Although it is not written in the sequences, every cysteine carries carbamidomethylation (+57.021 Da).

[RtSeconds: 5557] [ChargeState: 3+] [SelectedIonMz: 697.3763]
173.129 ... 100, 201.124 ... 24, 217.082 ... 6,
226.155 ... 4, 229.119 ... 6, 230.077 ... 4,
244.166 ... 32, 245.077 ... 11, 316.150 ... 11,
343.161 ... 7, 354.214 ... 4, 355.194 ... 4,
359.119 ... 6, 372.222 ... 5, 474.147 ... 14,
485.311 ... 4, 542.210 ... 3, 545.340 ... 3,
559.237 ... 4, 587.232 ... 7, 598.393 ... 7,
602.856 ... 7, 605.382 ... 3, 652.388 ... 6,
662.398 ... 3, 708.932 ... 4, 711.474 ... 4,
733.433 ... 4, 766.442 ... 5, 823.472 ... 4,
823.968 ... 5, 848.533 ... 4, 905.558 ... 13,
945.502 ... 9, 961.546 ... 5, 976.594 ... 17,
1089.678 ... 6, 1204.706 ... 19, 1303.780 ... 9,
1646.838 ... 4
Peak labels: [(173.129, "a2"), (201.124, "b2"), (217.082, "int(DE-CO)"), (226.155, "y2-H2O"), (229.119, "int(LD)"), (230.077, "int(ND)"), (244.166, "y2"), (245.077, "int(DE)"), (316.150, "b3"), (343.161, "int(NDL)"), (354.214, "y3-H2O"), (355.194, "y3-NH3"), (359.119, "int(DEN)"), (372.222, "y3"), (474.147, "int(DEND)"), (485.311, "y4"), (542.210, "b5-NH3"), (545.340, "y10^2"), (559.237, "b5"), (598.393, "y5"), (602.856, "y11^2"), (652.388, "y12^2"), (708.932, "y13^2"), (711.474, "y6"), (766.442, "y14^2"), (823.472, "y15^2"), (823.968, "y15^2 13C"), (848.533, "y7"), (905.558, "y8"), (945.502, "y17^2"), (976.594, "y9"), (1089.678, "y10"), (1204.706, "y11"), (1303.780, "y12")]
What it could be:
* SLDENDLVDIAGHILLQPK, probability 0.99
PTMs: none
Molecular formula: C92H152N24O31
Calculated mass: 2089.1055 Da
Explained intensity: 93%
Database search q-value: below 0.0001
Protein's organism: Ectocarpus siliculosus
Precursor neutral mass: 2089.107 Da

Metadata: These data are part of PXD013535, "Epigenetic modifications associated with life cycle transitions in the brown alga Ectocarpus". Taxonomy: Ectocarpus siliculosus. Sample details: strain: Ec32; material: histones from isolated nuclei; extract: acid-extracted histones, SDS-PAGE gel band, protease digest. Digestion of the proteins employed trypsin. Instrument: Q Exactive HF-X, HCD.